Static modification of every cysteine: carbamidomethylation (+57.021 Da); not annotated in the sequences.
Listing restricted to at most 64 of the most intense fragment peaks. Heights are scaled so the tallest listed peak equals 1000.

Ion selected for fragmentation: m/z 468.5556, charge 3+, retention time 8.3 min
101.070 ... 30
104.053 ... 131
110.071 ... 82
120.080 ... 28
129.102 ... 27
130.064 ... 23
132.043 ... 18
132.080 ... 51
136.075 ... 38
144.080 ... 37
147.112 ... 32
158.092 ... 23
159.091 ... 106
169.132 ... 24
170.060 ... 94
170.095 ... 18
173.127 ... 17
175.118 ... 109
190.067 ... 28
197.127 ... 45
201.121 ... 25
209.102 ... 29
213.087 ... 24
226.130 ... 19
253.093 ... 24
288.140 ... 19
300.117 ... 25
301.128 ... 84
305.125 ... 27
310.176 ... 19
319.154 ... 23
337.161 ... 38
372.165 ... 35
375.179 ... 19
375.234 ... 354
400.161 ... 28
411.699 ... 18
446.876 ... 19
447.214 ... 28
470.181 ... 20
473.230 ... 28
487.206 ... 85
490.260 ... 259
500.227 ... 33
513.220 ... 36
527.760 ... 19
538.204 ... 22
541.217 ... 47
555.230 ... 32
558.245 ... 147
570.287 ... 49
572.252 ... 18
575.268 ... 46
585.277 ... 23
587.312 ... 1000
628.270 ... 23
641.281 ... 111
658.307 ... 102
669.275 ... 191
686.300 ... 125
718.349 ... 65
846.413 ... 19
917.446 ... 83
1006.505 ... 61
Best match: WYHAQMPDSLR [very strong, 99%]
Monoisotopic mass: 1402.6452 Da | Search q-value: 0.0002 | Observed mass: 1402.645 Da | Order not shown by the fragments: W1-Y2, S9-L10
Fragment ions: 101.070 (immonium Q) | 104.053 (immonium M) | 110.071 (immonium H) | 136.075 (immonium Y) | 158.092 (y1-NH3) | 159.091 (immonium W) | 173.127 (int. SL-CO) | 175.118 (y1) | 201.121 (int. SL) | 209.102 (int. HA) | 213.087 (int. PD) | 300.117 (int. PDS) | 301.128 (int. YH) | 337.161 (int. HAQ) | 372.165 (int. YHA) | 375.234 (y3) | 473.230 (y4-NH3) | 487.206 (b3) | 490.260 (y4) | 527.760 (y9 2+) | 558.245 (b4) | 570.287 (y5-NH3) | 587.312 (y5) | 658.307 (a5) | 669.275 (b5-NH3) | 686.300 (b5) | 718.349 (y6) | 846.413 (y7) | 917.446 (y8)

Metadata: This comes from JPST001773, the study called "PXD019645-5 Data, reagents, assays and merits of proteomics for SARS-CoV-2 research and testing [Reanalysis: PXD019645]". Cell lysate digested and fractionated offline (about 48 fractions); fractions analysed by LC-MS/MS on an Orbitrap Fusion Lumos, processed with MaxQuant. Protein cleavage by trypsin. Analysis was carried out on Orbitrap Fusion Lumos.